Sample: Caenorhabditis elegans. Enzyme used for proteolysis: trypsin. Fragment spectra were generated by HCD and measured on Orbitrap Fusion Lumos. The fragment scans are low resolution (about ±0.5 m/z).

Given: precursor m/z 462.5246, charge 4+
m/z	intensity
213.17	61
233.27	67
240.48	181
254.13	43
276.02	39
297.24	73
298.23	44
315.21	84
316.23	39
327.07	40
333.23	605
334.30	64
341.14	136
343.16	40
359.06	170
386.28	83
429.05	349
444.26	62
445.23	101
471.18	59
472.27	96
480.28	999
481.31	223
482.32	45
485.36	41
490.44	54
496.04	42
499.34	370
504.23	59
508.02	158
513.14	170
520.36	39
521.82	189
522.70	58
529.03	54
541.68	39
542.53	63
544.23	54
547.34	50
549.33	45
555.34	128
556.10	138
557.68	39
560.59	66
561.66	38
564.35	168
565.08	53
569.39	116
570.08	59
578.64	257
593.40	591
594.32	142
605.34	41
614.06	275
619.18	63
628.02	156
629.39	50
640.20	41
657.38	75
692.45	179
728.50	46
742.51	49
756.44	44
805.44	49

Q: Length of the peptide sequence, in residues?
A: Residue count: 17.

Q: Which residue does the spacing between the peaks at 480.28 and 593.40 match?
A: A residue mass of 113.08, that of leucine or isoleucine (L/I), matches the observed gap of 113.12.

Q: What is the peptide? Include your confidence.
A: KSVAIDKNSVLVLFGTR
Probability: 99%

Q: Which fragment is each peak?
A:
  315.21 b3+ or y3-H2O+
  333.23 y3+
  386.28 b4+
  429.05 b8++
  472.27 b9++
  480.28 y4+
  499.34 b5+
  521.82 b10++
  569.39 b11-H2O++
  578.64 b11++
  593.40 y5+
  594.32 y5+ isotope
  628.02 b12++
  692.45 y6+
  742.51 b7+
  805.44 y7+

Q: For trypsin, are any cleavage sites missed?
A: 2 skipped, after K1 and K7.